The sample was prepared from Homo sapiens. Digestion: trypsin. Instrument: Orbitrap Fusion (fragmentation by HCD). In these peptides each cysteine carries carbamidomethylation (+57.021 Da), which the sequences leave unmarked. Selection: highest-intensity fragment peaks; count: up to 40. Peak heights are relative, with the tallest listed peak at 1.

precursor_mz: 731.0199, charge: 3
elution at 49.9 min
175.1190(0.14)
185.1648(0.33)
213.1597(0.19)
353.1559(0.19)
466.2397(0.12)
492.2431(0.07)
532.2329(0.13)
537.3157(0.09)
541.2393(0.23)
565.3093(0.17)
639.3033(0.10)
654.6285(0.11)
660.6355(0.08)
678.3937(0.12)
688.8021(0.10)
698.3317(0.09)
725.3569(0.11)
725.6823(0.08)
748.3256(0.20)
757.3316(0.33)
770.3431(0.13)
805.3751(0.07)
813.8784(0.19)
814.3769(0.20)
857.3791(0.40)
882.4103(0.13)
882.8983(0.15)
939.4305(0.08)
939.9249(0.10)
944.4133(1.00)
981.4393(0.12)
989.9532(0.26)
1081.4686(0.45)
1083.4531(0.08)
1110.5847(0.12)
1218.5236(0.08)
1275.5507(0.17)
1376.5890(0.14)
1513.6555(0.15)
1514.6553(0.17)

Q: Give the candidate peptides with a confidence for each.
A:
  VLTNHIHTGHHSSMFWMR | 0.99

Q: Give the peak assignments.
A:
m/z 175.1190: y_1
m/z 185.1648: a_2
m/z 213.1597: b_2
m/z 353.1559: int TNH
m/z 466.2397: int LTNH
m/z 492.2431: y_3
m/z 532.2329: y_8-H2O²⁺
m/z 537.3157: a_5
m/z 541.2393: y_8²⁺
m/z 565.3093: b_5
m/z 639.3033: y_4
m/z 678.3937: b_6
m/z 688.8021: y_11²⁺
m/z 748.3256: y_12-H2O²⁺
m/z 757.3316: y_12²⁺
m/z 770.3431: y_5
m/z 813.8784: y_13²⁺
m/z 814.3769: y_13²⁺+i
m/z 857.3791: y_6
m/z 882.4103: y_14²⁺
m/z 939.4305: y_15²⁺
m/z 939.9249: y_15²⁺+i
m/z 944.4133: y_7
m/z 981.4393: y_16-NH3²⁺
m/z 989.9532: y_16²⁺
m/z 1081.4686: y_8
m/z 1110.5847: b_10
m/z 1218.5236: y_9
m/z 1275.5507: y_10
m/z 1376.5890: y_11
m/z 1513.6555: y_12
m/z 1514.6553: y_12+i